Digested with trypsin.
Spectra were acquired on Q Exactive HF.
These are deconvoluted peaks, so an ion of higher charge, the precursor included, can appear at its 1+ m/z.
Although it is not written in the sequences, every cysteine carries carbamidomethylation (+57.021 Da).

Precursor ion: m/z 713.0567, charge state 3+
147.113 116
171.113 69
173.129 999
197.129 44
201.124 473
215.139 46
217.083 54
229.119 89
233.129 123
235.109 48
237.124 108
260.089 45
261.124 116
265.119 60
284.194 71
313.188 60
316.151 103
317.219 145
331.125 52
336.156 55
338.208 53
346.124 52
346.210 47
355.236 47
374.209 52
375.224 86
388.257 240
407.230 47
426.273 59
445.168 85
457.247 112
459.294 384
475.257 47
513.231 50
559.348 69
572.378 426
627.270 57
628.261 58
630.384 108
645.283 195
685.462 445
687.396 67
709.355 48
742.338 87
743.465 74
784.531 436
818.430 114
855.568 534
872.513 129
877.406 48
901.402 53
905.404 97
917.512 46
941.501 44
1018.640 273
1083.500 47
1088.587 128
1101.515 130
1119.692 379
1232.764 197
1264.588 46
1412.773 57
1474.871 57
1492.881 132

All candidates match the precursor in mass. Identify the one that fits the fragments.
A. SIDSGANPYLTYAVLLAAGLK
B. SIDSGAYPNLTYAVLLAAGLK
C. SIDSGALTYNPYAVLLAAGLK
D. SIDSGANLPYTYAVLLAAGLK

A = SIDSGANPYLTYAVLLAAGLK. The b and y ion matches total 16 for A, 14 for B, 11 for C and 14 for D.

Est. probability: 99%
Fragment ions: 147.113 is y1, 171.113 is int AV, 173.129 is a2, 197.129 is int LT-H2O, 201.124 is b2, 215.139 is int LT, 229.119 is int ID, 233.129 is int PY-CO, 235.109 is int YA, 237.124 is int TY-CO, 260.089 is int DSG, 261.124 is int PY, 265.119 is int TY, 313.188 is int LAAG, 316.151 is b3, 317.219 is y3, 331.125 is int DSGA, 336.156 is int TYA, 374.209 is int PYL, 388.257 is y4, 459.294 is y5, 475.257 is int PYLT, 513.231 is b6-H2O, 572.378 is y6, 627.270 is b7-H2O, 628.261 is b7-NH3, 645.283 is b7, 685.462 is y7, 709.355 is int PYLTYA, 742.338 is b8, 784.531 is y8, 855.568 is y9, 877.406 is a9, 905.404 is b9, 1018.640 is y10, 1101.515 is b11-H2O, 1232.764 is y12, 1264.588 is b12-H2O, 1474.871 is y14-H2O, 1492.881 is y14